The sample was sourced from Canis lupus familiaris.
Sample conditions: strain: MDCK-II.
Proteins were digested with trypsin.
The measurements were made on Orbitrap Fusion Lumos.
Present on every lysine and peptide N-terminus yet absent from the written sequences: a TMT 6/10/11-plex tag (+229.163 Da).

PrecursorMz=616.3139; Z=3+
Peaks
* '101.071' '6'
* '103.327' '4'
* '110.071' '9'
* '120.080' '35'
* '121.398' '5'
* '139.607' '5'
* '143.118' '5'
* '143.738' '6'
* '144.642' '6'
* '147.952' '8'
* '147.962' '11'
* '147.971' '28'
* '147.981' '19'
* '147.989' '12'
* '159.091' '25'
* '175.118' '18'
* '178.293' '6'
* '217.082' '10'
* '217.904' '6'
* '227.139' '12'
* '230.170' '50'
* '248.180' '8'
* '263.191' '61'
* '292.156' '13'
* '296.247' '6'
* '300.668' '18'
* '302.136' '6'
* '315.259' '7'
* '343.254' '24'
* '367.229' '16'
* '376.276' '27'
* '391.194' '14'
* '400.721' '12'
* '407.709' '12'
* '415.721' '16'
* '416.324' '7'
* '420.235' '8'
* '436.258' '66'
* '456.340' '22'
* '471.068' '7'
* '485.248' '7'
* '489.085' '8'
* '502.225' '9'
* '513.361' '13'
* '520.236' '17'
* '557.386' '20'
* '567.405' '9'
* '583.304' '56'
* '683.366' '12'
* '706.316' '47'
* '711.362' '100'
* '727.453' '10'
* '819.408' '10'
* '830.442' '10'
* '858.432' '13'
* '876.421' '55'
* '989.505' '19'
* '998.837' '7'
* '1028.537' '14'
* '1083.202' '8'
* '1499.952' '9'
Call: HTDQFLGIWESER [secure]
Formula: C80[13C]4H124N21[15N]O25; Theoretical neutral mass: 1845.9213 Da; Error: -0.7 ppm; Backbone bonds with an ion: 10 of 12; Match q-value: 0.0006; Source protein: RING-type E3 ubiquitin transferase (RNF213, A0A8P0TW30); Order taken from the database: T2-D3, S11-E12
Ions assigned:
mz,ion
101.071,Imm-Q
110.071,Imm-H
120.080,Imm-F
159.091,Imm-W
175.118,y1+
217.082,int(TD)
230.170,whole tag
292.156,b3++
367.229,b1+
391.194,y3+
502.225,y4-H2O+
520.236,y4+
583.304,b3+
683.366,a4+
706.316,y5+
711.362,b4+
819.408,y6+
858.432,b5+
876.421,y7+
989.505,y8+
1028.537,b7+